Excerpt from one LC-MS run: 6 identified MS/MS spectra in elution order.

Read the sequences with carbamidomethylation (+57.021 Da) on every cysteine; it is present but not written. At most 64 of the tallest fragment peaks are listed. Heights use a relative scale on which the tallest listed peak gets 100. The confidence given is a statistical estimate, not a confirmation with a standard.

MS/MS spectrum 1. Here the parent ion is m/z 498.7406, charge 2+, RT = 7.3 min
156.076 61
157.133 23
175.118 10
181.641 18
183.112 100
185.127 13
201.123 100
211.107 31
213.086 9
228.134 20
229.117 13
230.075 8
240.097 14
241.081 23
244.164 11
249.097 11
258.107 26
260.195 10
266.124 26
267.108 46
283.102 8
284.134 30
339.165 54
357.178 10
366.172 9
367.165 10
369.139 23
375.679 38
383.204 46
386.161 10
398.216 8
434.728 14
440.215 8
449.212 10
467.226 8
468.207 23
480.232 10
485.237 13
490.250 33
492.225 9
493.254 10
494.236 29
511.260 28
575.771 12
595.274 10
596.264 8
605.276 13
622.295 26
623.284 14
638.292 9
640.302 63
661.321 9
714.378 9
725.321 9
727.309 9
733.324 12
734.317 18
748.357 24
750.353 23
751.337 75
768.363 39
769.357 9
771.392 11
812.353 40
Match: EVQEQVQH
Estimated confidence: secure
Runners-up: none
Elemental formula: C41H65N13O16
Backbone bonds with an ion: 6 of 7
Cleavage: one end was not made by the enzyme
Order not fixed by the main ion series: E1-V2
Fragment ions: 201.123 [a2], 751.337 [y6-NH3], 640.302 [y5], 156.076 [y1], 339.165 [b3-H2O], 267.108 [y2-NH3], 383.204 [y3], 768.363 [y6], 375.679 [y6-H2O^2], 211.107 [b2-H2O], 284.134 [y2], 494.236 [y4-NH3], 511.260 [y4], 266.124 [y2-H2O], 622.295 [y5-H2O], 258.107 [int QE], 468.207 [b4-H2O], 750.353 [y6-H2O], 228.134 [int VQ], 240.097 [int QE-H2O], 229.117 [b2], 485.237 [int VQEQ], 357.178 [b3], 366.172 [y3-NH3], 596.264 [b5-H2O]

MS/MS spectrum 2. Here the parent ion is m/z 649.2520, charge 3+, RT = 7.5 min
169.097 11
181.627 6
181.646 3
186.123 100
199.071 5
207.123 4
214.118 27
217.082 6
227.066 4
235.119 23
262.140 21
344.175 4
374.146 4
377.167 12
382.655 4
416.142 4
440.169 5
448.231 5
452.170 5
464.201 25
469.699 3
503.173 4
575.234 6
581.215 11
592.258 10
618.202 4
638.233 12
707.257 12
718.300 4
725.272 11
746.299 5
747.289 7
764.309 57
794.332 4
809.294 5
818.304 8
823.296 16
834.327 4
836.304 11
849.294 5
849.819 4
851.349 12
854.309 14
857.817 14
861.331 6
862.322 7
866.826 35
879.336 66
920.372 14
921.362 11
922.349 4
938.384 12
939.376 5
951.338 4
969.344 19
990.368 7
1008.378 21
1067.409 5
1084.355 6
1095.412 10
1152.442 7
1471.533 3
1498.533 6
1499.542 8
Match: NVPHGCEGSEDN[Deamidated]GQSDDK
Estimated confidence: probable
Runners-up: none
Elemental formula: C74H112N24O36S
Backbone bonds with an ion: 12 of 17
Order not fixed by the main ion series: N1-V2, G5-E7, N12-G13, D17-K18
Fragment ions: 186.123 [a2], 879.336 [y8], 764.309 [y7], 866.826 [y16^2], 214.118 [b2], 464.201 [y4], 235.119 [int PH], 262.140 [y2], 1008.378 [y9], 857.817 [y16-H2O^2], 920.372 [b9-H2O], 938.384 [b9], 638.233 [int PHGCEG], 377.167 [y3], 851.349 [b8], 581.215 [int PHGCE], 921.362 [b9-NH3], 1095.412 [y10], 592.258 [y5], 1499.542 [y14 isotope], 818.304 [y15^2], 1152.442 [y11], 747.289 [y7-NH3], 990.368 [y9-H2O], 862.322 [y8-NH3], 575.234 [y5-NH3], 1498.533 [y14], 217.082 [int SE], 861.331 [y8-H2O], 452.170 [int PHGC], 809.294 [y15-H2O^2], 1067.409 [b10], 448.231 [b4], 199.071 [int SE-H2O], 440.169 [y8^2], 746.299 [y7-H2O], 834.327 [b8-NH3], 416.142 [int DN[Deamidated]GQ], 794.332 [b7], 382.655 [y7^2], 207.123 [int PH-CO], 374.146 [y7-NH3^2], 469.699 [b9^2]

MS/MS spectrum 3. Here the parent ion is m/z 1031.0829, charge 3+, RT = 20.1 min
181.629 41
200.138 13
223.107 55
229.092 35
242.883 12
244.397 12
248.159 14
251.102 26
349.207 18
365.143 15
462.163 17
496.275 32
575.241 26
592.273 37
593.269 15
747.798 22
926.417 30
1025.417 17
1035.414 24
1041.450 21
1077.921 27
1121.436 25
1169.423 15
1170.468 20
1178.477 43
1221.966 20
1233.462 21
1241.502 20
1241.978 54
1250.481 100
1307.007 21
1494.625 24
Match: SYNNLGSNSSTNENDSNDHDSNNDFTTK
Estimated confidence: secure
Runners-up: none
Elemental formula: C121H179N39O57
Backbone bonds with an ion: 12 of 27
Cleavage: one end was not made by the enzyme
Order not fixed by the main ion series: S1-Y2, N4-L5, S7-N8, S10-D15, S16-H19, S21-D24, T27-K28
Fragment ions: 1250.481 [y23^2], 223.107 [a2], 1241.978 [y23-NH3^2], 592.273 [b5], 229.092 [int NN], 496.275 [y4], 926.417 [y8], 1077.921 [y19^2], 575.241 [b5-NH3], 251.102 [b2], 1121.436 [y20^2], 747.798 [y13^2], 1041.450 [y9], 1221.966 [y22^2], 349.207 [y3], 462.163 [b4-NH3], 1025.417 [precursor-NH3^3], 365.143 [b3], 248.159 [y2]

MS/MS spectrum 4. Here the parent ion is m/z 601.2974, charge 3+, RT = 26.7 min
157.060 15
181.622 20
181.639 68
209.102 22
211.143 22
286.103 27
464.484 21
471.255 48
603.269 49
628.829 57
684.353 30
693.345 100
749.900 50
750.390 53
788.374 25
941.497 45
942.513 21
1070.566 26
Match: SSEIESVEPLKPESDR
Estimated confidence: probable
Runners-up: none
Elemental formula: C75H124N20O31
Backbone bonds with an ion: 6 of 15
Cleavage: one end was not made by the enzyme
Order not fixed by the main ion series: S1-E3, S6-V7, P9-K11, P12-R16
Fragment ions: 693.345 [y12^2], 628.829 [y11^2], 749.900 [y13^2], 603.269 [y5], 471.255 [y8^2], 941.497 [y8], 684.353 [y12-H2O^2], 286.103 [b3-H2O], 1070.566 [y9], 211.143 [int PL], 157.060 [b2-H2O]

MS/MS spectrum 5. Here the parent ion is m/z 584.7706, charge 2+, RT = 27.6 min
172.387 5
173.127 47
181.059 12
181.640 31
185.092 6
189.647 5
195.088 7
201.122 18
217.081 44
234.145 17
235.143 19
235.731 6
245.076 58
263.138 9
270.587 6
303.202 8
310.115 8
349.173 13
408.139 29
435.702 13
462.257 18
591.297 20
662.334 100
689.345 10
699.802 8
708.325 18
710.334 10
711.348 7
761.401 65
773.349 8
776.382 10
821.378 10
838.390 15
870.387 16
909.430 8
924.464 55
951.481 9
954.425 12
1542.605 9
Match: DEYVAELDSK
Estimated confidence: secure
Runners-up: none
Elemental formula: C50H77N11O21
Backbone bonds with an ion: 7 of 9
Cleavage: one end was not made by the enzyme
Order not fixed by the main ion series: D1-E2, S9-K10
Fragment ions: 662.334 [y6], 761.401 [y7], 245.076 [b2], 924.464 [y8], 217.081 [a2], 408.139 [b3], 591.297 [y5], 235.143 [int YV-CO], 462.257 [y4], 234.145 [y2], 349.173 [y3], 263.138 [int YV]

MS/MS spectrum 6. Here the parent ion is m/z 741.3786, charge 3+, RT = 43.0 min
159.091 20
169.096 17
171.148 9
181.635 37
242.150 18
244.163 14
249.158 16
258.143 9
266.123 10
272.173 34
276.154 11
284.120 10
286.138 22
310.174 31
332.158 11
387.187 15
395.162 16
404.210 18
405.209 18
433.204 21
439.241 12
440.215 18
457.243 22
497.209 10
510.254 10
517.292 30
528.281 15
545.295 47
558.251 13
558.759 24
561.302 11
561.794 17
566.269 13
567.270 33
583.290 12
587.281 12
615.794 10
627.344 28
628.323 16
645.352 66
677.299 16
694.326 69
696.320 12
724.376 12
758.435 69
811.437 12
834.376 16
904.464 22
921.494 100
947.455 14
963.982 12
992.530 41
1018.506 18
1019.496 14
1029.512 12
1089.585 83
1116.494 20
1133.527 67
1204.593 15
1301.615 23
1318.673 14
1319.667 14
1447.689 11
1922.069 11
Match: WIEHQPLNDPAYIQLQEK
Estimated confidence: secure
Runners-up: none
Elemental formula: C102H152N26O30
Backbone bonds with an ion: 12 of 17
Cleavage: one end was not made by the enzyme
Order not fixed by the main ion series: W1-H4, P6-L7, E17-K18
Fragment ions: 921.494 [y7], 1089.585 [y9], 758.435 [y6], 694.326 [b5], 1133.527 [b9], 645.352 [y5], 545.295 [y9^2], 992.530 [y8], 272.173 [a2], 567.270 [b9^2], 517.292 [y4], 627.344 [y5-H2O], 558.759 [b9-NH3^2], 1301.615 [b11], 904.464 [b7], 159.091 [imm(W)], 1116.494 [b9-NH3], 405.209 [int YIQ], 242.150 [int IQ], 404.210 [y3], 1018.506 [b8], 169.096 [int PA], 395.162 [int EHQ], 628.323 [y5-NH3], 677.299 [b5-NH3], 387.187 [y3-NH3], 566.269 [b4], 1029.512 [b17-H2O^2], 332.158 [int PAY], 276.154 [y2], 266.123 [int HQ], 615.794 [b10^2], 284.120 [int DPA], 258.143 [y2-H2O]

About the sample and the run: The sample derives from Saccharomyces cerevisiae. Recorded for this sample: strain: BY4741; material: isolated vacuoles; genotype: vps35 deletion; time: stationary phase. Peptides were produced with trypsin as the protease. The fragmentation method was HCD, and the measurements were made on Orbitrap Eclipse.